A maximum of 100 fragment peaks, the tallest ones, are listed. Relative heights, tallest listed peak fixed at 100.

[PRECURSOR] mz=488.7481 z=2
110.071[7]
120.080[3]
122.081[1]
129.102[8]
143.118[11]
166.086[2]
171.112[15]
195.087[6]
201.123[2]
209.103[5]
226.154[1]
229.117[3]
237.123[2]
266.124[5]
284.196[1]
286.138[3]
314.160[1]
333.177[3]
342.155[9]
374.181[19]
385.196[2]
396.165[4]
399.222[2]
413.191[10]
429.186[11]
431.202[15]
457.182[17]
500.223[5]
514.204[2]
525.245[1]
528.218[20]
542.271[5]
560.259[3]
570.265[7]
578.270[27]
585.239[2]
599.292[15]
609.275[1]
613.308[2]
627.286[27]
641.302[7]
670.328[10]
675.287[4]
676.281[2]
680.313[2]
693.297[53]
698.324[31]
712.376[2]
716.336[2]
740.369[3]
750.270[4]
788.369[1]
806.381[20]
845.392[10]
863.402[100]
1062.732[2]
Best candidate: IGIDFGHAF (confidence 99%)
Error: +0.2 ppm
Bonds covered: 8 of 8
Protein match: DNA-dependent protein kinase catalytic subunit (PRKDC, P78527)
Measured neutral mass: 975.482 Da
Residues whose order the peaks leave open: none
Assigned peaks: 110.071 = immonium H | 120.080 = immonium F | 143.118 = a2 | 166.086 = y1 | 171.112 = b2 | 195.087 = int. GH | 201.123 = int. ID-CO | 209.103 = int. HA | 229.117 = int. ID | 237.123 = y2 | 266.124 = int. GHA | 284.196 = b3 | 286.138 = int. GID | 342.155 = int. FGH | 374.181 = y3 | 399.222 = b4 | 413.191 = y4-H2O | 431.202 = y4 | 457.182 = int. DFGH | 578.270 = y5 | 675.287 = y6-H2O | 693.297 = y6 | 712.376 = a7 | 740.369 = b7 | 788.369 = y7-H2O | 806.381 = y7 | 845.392 = y8-H2O | 863.402 = y8

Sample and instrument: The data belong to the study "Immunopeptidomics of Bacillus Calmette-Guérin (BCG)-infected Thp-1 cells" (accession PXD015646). Enzyme: none (no digestion step). Mass spectrometer: Orbitrap Fusion Lumos.